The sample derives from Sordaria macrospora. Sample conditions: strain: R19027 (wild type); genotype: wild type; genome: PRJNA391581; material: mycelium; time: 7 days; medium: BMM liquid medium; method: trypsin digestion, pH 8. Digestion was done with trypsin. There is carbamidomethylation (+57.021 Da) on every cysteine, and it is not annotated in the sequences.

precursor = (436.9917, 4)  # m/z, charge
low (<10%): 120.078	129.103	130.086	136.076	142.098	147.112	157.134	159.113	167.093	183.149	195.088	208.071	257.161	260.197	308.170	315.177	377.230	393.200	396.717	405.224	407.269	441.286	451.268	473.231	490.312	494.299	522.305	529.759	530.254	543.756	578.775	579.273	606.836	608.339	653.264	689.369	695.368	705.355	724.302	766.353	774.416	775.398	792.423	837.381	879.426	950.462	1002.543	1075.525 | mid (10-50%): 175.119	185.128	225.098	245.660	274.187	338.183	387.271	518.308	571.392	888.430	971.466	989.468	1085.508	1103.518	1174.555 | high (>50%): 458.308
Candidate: SHLLAHNDTNALALVR - 0.99
Modifications: none | Calculated mass: 1743.9380 Da | Precursor mass error: -0.2 ppm | Intensity explained: 67% | Bond coverage: 12 of 15 | Protein: Signal recognition particle subunit SRP68 (SMACR_03780, A0A8S8ZIS4) | Residues: 453-468 | Observed mass: 1743.938 Da
Fragment matches: [(157.134, "int. LA-CO"), (175.119, "y1"), (185.128, "int. LA"), (225.098, "b2"), (257.161, "y2-NH3"), (274.187, "y2"), (338.183, "b3"), (387.271, "y3"), (441.286, "y4-NH3"), (451.268, "b4"), (458.308, "y4"), (522.305, "b5"), (543.756, "b10-NH3++"), (571.392, "y5"), (578.775, "b11-H2O++"), (579.273, "b11-NH3++"), (888.430, "b8"), (971.466, "b9-H2O"), (989.468, "b9"), (1075.525, "a10"), (1085.508, "b10-H2O"), (1103.518, "b10"), (1174.555, "b11")]
Likely also present: LGHPLPSNSFIK (3+), giving y1 147.112, y2 260.197, b3 308.170, b4 405.224, y4 494.299, b5 518.308, y5 608.339, y6 695.368, y7 792.423